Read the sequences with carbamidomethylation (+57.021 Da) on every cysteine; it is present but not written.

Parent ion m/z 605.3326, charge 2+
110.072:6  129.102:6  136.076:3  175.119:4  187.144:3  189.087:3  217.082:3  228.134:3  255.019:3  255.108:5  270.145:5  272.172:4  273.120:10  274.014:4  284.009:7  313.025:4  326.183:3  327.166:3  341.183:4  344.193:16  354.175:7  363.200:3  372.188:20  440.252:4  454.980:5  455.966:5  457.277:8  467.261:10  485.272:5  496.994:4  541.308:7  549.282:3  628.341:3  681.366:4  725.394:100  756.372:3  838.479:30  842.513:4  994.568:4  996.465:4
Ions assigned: 175.119 [y1]; 228.134 [int(AGV)]; 255.108 [b4-H2O]; 270.145 [int(PAT)]; 272.172 [y2]; 273.120 [b4]; 344.193 [a5]; 354.175 [b5-H2O]; 363.200 [y7++]; 372.188 [b5]; 457.277 [a6]; 467.261 [b6-H2O]; 485.272 [b6]; 541.308 [y5]; 628.341 [y6]; 725.394 [y7]; 838.479 [y8]; 994.568 [y10]
Likeliest peptide: SGAGVLPSPATPR
Confidence: 99%
Also possible: none
Chemical formula: C52H88N16O17
Calculated monoisotopic mass: 1208.6513 Da
Precursor error: -0.6 ppm
From protein: Mediator of RNA polymerase II transcription subunit 13-like (MED13L, Q71F56)
Species: Homo sapiens
Observed mass: 1208.651 Da
Order not fixed by the main ion series: S1-A3, P9-T11

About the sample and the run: Organism: Homo sapiens. The method of fragmentation was HCD.